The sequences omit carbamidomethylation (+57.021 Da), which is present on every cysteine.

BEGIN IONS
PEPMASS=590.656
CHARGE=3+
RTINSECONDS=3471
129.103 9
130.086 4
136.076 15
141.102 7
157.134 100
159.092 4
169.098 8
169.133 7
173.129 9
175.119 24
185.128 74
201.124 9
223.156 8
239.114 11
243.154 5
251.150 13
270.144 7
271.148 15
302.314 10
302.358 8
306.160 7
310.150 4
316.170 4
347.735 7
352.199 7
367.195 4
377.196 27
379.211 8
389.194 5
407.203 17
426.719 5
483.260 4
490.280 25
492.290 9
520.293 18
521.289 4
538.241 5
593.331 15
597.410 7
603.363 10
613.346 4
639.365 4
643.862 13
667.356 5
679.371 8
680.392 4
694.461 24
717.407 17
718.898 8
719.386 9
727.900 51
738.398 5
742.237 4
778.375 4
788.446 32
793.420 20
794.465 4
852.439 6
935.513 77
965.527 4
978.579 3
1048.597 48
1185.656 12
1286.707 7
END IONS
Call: ALMPATHLFANLLAMR (fairly confident) / ALMPATHLFANILAMR (doubtful)
Calculated mass: 1768.9481 Da
Bond coverage: 14 of 15
Precursor neutral mass: 1768.946 Da
Order not fixed by the main ion series: A1-L2
Peak annotations, taking the likeliest candidate: 175.12: y1 | 306.16: y2 | 377.20: y3 | 490.28: y4 | 603.36: y5 | 717.41: y6 | 788.45: y7 | 935.51: y8 | 1048.60: y9 | 1185.66: y10 | 593.33: y10²⁺ | 1286.71: y11 | 643.86: y11²⁺ | 679.37: y12²⁺ | 727.90: y13²⁺ | 793.42: y14²⁺ | 185.13: b2 | 316.17: b3 | 718.90: y13-H2O²⁺ | 719.39: y13-NH3²⁺ | 157.13: a2 | 141.10: internal PA-CO | 169.10: internal PA | 223.16: internal HL-CO | 239.11: internal TH | 251.15: internal HL | 270.14: internal PAT | 310.15: internal ATH | 352.20: internal THL | 407.20: internal PATH | 667.36: internal PATHLF

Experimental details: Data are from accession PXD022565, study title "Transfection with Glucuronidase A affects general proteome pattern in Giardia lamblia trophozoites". Sample species: Giardia duodenalis assemblage B. Conditions of this sample: strain: WBC6; material: trophozoites; genotype: wild type (untransfected); medium: modified TYI-S-33. Cleavage enzyme: trypsin. Spectra from Q Exactive HF, fragmentation method HCD.